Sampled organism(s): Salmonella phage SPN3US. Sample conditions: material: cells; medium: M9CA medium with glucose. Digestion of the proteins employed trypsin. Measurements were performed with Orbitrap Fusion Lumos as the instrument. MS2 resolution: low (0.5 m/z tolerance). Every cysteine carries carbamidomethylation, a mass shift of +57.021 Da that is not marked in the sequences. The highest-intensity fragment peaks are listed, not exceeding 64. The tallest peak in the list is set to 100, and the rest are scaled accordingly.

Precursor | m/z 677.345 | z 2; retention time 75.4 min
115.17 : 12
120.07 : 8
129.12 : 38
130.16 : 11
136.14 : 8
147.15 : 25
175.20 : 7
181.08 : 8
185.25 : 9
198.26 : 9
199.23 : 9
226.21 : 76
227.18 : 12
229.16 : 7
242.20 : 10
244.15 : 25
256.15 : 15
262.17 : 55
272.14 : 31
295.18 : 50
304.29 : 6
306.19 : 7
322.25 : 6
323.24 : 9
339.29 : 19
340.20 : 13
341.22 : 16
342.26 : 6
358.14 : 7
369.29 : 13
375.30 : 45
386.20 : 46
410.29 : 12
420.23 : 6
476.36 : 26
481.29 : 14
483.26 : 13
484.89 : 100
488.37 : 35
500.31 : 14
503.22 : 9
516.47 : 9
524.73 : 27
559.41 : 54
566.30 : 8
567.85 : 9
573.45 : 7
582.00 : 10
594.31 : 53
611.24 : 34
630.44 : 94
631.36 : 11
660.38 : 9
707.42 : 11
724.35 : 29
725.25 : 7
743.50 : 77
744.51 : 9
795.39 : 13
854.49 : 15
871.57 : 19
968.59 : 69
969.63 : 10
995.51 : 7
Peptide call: [-17.0265]-QCNPQLAALLDK, probability 0.99
Theoretical neutral mass: 1352.6758 Da; Explained intensity: 63%; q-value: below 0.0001; Neutral mass: 1352.675 Da
Fragment matches:
129.12	y(1)-18
147.15	y(1)
244.15	a(2) or y(2)-18
262.17	y(2)
272.14	b(2)
375.30	y(3)
386.20	b(3)
483.26	b(4)
484.89	y(9)(2+)
488.37	y(4)
559.41	y(5)
594.31	b(5)-17
611.24	b(5)
630.44	y(6)
631.36	y(6)+i
707.42	b(6)-17
724.35	b(6)
725.25	b(6)+i
743.50	y(7)
744.51	y(7)+i
795.39	b(7)
871.57	y(8)
968.59	y(9)
969.63	y(9)+i